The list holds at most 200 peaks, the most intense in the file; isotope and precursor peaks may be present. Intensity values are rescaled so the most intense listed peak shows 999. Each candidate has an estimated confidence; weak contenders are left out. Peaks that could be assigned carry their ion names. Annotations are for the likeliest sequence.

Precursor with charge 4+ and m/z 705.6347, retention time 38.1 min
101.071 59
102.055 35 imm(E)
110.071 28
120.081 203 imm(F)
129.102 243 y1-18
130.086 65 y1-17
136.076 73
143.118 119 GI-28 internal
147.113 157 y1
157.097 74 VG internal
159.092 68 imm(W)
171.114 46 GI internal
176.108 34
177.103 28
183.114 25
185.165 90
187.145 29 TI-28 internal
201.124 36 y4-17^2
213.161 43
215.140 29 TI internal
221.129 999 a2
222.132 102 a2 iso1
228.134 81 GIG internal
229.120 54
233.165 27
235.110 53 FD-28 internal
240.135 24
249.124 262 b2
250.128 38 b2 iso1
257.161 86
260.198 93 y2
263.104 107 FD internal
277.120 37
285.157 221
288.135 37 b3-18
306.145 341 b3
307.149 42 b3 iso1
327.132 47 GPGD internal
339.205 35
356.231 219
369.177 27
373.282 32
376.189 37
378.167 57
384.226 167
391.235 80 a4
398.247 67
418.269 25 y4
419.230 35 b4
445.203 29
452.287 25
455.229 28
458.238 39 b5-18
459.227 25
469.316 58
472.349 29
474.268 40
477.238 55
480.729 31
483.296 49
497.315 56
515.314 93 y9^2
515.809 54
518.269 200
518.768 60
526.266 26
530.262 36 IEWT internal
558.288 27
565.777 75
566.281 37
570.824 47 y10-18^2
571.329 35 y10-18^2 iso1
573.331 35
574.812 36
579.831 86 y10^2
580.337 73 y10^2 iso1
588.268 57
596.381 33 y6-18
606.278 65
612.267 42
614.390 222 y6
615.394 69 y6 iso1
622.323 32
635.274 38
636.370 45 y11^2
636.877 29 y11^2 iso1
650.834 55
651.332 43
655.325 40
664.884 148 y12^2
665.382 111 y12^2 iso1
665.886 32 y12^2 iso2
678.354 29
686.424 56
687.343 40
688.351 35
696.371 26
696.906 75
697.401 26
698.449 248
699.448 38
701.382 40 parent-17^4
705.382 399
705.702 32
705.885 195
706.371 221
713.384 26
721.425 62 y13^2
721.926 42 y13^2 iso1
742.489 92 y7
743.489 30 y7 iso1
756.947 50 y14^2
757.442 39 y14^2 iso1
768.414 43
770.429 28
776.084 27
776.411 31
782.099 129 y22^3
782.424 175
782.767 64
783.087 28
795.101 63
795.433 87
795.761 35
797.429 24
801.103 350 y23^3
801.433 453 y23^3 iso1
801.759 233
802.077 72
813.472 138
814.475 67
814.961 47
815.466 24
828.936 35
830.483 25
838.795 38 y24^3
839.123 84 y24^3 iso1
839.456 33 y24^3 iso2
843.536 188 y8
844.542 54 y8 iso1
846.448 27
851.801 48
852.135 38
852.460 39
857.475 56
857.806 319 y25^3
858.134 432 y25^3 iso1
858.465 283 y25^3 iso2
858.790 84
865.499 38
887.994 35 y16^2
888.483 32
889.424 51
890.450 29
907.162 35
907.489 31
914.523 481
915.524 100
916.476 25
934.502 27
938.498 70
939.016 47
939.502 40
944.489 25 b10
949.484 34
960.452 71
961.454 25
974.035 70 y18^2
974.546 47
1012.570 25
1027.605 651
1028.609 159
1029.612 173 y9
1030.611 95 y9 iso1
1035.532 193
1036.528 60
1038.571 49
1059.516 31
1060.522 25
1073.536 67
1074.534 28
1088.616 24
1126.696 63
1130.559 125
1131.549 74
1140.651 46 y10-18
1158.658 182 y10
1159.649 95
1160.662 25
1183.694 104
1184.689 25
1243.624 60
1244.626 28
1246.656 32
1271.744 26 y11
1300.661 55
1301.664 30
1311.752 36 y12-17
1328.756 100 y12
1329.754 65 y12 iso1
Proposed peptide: TFGIGPGDKATFDALGIEWTKPVGTIK
Est. probability: 99%
Elemental formula: C131H203N31O38 | Theoretical neutral mass: 2818.4905 Da | Backbone bonds with an ion: 19 of 26 | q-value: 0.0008 | From protein: 5,10-methylenetetrahydromethanopterin reductase (mer, Q6M159) | Taxon: Methanococcus maripaludis | Neutral mass: 2818.510 Da | Specificity: one end was not made by the enzyme | Order not fixed by the main ion series: T1-F2, P6-K9, F12-D13, P22-V23, G24-T25

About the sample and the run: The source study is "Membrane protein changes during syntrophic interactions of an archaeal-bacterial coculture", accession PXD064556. Species listed for the study: Nitratidesulfovibrio vulgaris str. Hildenborough and Methanococcus maripaludis S2. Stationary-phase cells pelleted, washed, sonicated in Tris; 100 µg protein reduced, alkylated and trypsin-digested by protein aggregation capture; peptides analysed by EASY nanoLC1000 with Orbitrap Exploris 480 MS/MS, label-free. The sample: treatment: monoculture; material: whole cells; medium: CCMA medium, anaerobic, 37 °C; time: stationary phase. Digestion: trypsin. How were the spectra acquired? On Orbitrap Exploris 480, using HCD.